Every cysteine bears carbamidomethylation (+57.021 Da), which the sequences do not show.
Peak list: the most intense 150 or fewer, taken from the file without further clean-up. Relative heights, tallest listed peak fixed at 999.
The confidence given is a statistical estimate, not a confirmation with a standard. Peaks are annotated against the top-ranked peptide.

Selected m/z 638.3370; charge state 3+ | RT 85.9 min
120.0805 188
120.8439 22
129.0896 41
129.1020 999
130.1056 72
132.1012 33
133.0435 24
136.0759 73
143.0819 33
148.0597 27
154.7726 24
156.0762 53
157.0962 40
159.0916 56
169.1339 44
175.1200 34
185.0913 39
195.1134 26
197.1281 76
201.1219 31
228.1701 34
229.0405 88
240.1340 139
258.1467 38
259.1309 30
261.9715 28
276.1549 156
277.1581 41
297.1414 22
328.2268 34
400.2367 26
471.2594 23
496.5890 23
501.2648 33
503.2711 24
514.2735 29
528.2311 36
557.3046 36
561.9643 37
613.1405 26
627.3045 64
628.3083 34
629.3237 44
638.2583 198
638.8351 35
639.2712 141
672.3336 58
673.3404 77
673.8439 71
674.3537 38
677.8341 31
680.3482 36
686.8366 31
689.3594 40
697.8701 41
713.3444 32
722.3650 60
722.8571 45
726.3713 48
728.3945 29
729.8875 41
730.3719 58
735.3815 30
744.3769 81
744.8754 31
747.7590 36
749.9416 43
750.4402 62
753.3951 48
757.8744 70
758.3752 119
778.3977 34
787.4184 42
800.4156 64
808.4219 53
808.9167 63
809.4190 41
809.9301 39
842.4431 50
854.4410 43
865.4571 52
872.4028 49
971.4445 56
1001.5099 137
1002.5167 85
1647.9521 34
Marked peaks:
| m/z | ion |
|---|---|
| 132.10 | y1 |
| 328.23 | y3 |
| 228.17 | b2 |
| 471.26 | b5 |
| 808.42 | b8 |
| 686.84 | b13^2+ |
| 722.37 | b14^2+ |
| 757.87 | b15^2+ |
| 677.83 | b13-H2O^2+ |
| 713.34 | b14-H2O^2+ |
| 120.08 | immonium F |
| 133.04 | immonium C(cam) |
| 758.38 | b15^2+ isotope |
| 809.42 | b8 isotope |
Putative peptide: KVGADLSHVFCASAAAPVI (confidence 0.90)
Modified residues: only the fixed ones
Elemental formula: C85H137N23O25S
Mass error: +0.8 ppm
Cleavages seen: 8 of 18
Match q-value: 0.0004
Precursor neutral mass: 1911.989 Da
Order not shown by the fragments: K1-V2, G3-D5, L6-H8, V9-S13, P17-V18

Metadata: Taxon: Homo sapiens. Experimental condition: material: frontal cortex; clinical group: Alzheimer's disease. Proteolysis: Lys-N. These are HCD spectra acquired on Orbitrap Eclipse.